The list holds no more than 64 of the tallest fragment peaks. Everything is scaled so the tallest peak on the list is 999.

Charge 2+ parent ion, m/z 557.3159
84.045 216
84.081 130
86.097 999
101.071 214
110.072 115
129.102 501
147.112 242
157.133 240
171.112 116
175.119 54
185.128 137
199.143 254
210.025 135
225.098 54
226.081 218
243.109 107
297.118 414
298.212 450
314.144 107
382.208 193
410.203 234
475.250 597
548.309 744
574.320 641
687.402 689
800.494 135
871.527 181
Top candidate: QNALLVAQEK
Estimated confidence: 99%
Alternative assignments: none
Modified residues: none
Theoretical neutral mass: 1112.6190 Da
Explained intensity: 91%
Annotated peaks: 86.097 (immonium L/I), 548.309 (precursor-H2O++), 687.402 (y(6)), 574.320 (y(5)), 475.250 (y(4)), 129.102 (y(1)-H2O), 298.212 (ALL internal), 297.118 (b(3)-NH3), 147.112 (y(1)), 157.133 (AL-CO internal), 410.203 (b(4)-NH3), 226.081 (b(2)-NH3), 84.045 (immonium E-H2O), 101.071 (a(1)), 871.527 (y(8)), 185.128 (AL internal), 800.494 (y(7)), 84.081 (immonium K-NH3), 171.112 (VA internal), 243.109 (b(2)), 314.144 (b(3)), 225.098 (b(2)-H2O)

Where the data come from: The sample comes from Pseudomonas putida KT2440. Recorded for this sample: strain: PaW85 (KT2440 isogenic); material: whole cells; genotype: rluA deletion; medium: M9 glucose + casamino acids; time: mid-log phase. Cleaved with trypsin. These spectra were measured on LTQ Orbitrap XL.